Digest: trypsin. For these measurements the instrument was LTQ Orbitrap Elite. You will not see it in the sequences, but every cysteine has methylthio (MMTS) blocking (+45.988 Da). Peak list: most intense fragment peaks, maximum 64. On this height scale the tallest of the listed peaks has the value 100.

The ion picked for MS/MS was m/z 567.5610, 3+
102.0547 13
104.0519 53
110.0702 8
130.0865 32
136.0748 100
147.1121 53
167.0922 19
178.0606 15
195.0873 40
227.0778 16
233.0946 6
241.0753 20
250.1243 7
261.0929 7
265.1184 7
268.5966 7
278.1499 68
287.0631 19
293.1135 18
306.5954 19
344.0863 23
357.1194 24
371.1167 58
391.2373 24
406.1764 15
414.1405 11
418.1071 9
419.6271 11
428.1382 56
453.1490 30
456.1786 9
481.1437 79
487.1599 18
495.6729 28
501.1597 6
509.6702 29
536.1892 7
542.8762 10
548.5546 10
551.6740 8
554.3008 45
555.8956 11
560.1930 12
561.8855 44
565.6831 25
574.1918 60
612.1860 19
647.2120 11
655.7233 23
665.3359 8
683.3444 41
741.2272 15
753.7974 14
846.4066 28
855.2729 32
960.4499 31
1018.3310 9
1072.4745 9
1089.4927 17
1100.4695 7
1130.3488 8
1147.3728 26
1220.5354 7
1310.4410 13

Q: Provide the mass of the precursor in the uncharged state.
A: Using (m/z − 1.00728) × 3, the mass is 1699.661 Da.

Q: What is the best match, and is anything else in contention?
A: GHCHMENYEYLMK
Match probability: 99%

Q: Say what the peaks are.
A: y1 = 147.1121, y2 = 278.1499, y3 = 391.2373, y4 = 554.3008, y5 = 683.3444, y6 = 846.4066, y7 = 960.4499, y8 = 1089.4927, y9 = 1220.5354, y11^2+ = 753.7974, y12^3+ = 548.5546, b2 = 195.0873, b3 = 344.0863, b4 = 481.1437, b4^2+ = 241.0753, b5 = 612.1860, b5^2+ = 306.5954, b6 = 741.2272, b6^2+ = 371.1167, b7 = 855.2729, b7^2+ = 428.1382, b8 = 1018.3310, b8^2+ = 509.6702, b9 = 1147.3728, b9^2+ = 574.1918, b10 = 1310.4410, b10^2+ = 655.7233, y1-NH3 = 130.0865, y5-H2O = 665.3359, y8-NH3 = 1072.4745, b7-NH3^2+ = 419.6271, b8-NH3^2+ = 501.1597, b9-NH3 = 1130.3488, b9-NH3^2+ = 565.6831, b10-NH3^2+ = 647.2120, a2 = 167.0922, a4 = 453.1490, precursor-NH3^3+ = 561.8855, int. ME-CO = 233.0946, int. ME = 261.0929, int. YE-CO = 265.1184, int. HC = 287.0631, int. YE = 293.1135, int. CHM = 418.1071, int. YEY = 456.1786, E immonium = 102.0547, M immonium = 104.0519, H immonium = 110.0702, Y immonium = 136.0748